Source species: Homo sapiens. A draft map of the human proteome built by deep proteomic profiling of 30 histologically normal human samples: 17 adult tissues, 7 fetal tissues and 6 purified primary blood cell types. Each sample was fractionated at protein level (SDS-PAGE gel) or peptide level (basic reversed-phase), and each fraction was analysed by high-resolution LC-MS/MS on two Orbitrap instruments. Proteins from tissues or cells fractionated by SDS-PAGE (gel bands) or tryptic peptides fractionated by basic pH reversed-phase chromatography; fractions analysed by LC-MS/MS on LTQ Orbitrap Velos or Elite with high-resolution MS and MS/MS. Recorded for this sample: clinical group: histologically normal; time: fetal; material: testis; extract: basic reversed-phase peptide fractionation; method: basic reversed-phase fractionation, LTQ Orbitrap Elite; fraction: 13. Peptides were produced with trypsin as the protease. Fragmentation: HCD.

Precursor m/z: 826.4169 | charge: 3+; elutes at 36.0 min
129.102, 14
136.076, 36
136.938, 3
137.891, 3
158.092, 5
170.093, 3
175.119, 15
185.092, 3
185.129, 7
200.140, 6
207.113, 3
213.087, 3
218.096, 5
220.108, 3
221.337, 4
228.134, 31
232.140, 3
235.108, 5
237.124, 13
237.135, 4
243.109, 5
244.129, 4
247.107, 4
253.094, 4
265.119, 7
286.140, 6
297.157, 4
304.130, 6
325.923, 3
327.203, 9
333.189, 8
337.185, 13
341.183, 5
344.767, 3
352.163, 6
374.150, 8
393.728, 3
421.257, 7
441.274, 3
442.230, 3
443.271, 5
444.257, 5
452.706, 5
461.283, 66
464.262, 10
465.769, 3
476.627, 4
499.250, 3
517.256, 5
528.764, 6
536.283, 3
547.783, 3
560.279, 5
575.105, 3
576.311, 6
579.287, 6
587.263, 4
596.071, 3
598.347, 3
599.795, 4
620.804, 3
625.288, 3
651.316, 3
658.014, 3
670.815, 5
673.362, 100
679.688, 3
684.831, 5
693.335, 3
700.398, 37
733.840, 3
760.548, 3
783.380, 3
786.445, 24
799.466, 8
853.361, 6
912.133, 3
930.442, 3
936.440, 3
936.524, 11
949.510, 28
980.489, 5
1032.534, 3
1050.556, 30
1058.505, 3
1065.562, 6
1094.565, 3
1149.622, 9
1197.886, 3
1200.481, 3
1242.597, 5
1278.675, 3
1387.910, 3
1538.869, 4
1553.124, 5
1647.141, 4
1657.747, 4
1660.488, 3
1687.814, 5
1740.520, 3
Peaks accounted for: 175.12 -> y1; 232.14 -> y2; 333.19 -> y3; 461.28 -> y4; 576.31 -> y5; 673.36 -> y6; 337.19 -> y6^2; 786.45 -> y7; 393.73 -> y7^2; 949.51 -> y8; 1050.56 -> y9; 1149.62 -> y10; 228.13 -> b2; 327.20 -> b3; 464.26 -> b4; 579.29 -> b5; 693.34 -> b6; 158.09 -> y1-17; 443.27 -> y4-18; 444.26 -> y4-17; 200.14 -> a2; 185.09 -> internal PD-28; 207.11 -> internal YA-28; 213.09 -> internal PD; 235.11 -> internal YA; 237.12 -> internal TY-28; 237.14 -> internal VH; 244.13 -> internal KD; 247.11 -> internal TY-18; 253.09 -> internal HD; 265.12 -> internal TY; 341.18 -> internal PDK; 352.16 -> internal VHD; 442.23 -> internal PDKT; 499.25 -> internal PDKTG; 136.08 -> immonium Y
Proposed sequence: [Carbamyl]-AIVHDNKDGTYAVTYIPDKTGR (99%)
PTMs: carbamylation on the N-terminus
Calculated monoisotopic mass: 2476.2347 Da
Explained intensity: 61%
Cleavages seen: 15 of 21
Protein match: Filamin-B (FLNB, O75369)